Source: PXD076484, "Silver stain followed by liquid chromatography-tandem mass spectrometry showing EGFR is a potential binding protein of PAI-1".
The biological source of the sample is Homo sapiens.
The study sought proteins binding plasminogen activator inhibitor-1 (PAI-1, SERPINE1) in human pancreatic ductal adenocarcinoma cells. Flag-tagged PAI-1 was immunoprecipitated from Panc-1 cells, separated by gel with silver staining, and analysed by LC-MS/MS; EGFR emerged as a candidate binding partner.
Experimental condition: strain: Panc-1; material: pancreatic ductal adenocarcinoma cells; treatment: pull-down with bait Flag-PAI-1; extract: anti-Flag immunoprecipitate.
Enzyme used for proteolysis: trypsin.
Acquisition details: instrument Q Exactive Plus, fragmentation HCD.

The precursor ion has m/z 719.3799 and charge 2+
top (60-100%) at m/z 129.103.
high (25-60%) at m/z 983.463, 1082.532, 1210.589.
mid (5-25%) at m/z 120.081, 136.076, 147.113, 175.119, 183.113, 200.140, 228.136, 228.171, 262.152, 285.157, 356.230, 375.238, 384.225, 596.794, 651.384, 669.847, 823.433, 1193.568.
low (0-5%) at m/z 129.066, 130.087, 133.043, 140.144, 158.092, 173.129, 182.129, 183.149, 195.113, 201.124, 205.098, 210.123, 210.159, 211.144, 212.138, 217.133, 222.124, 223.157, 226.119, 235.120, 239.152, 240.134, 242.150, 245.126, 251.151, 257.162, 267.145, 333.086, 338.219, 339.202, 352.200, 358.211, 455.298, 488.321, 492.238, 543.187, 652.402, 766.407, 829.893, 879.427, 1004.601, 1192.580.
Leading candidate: VKQVC(cam)GDYLLSR
Chance of being right: 99%
Also possible: none
Matched intensity: 62%
Protein: Influenza virus NS1A-binding protein (IVNS1ABP, Q9Y6Y0)
Taxon: Homo sapiens
Observed mass: 1436.745 Da
Interpreted peaks: imm. C(cam) (133.04) | imm. Y (136.08) | y1-17 (158.09) | internal LS-28 (173.13) | y1 (175.12) | internal LS-18 (183.11) | internal QV-28 (200.14) | internal LS (201.12) | b2-18 (210.16) | b2-17 (211.14) | internal QV (228.14) | b2 (228.17) | y2-17 (245.13) | internal KQ (257.16) | y2 (262.15) | internal C(cam)GD (333.09) | b3-18 (338.22) | b3-17 (339.20) | b3 (356.23) | y3-17 (358.21) | y3 (375.24) | b4 (455.30) | y4 (488.32) | y8^2+ (492.24) | y10-18^2+ (596.79) | y5 (651.38) | y11^2+ (669.85) | y6 (766.41) | y7 (823.43) | y8 (983.46) | y9 (1082.53) | y10-18 (1192.58) | y10-17 (1193.57) | y10 (1210.59)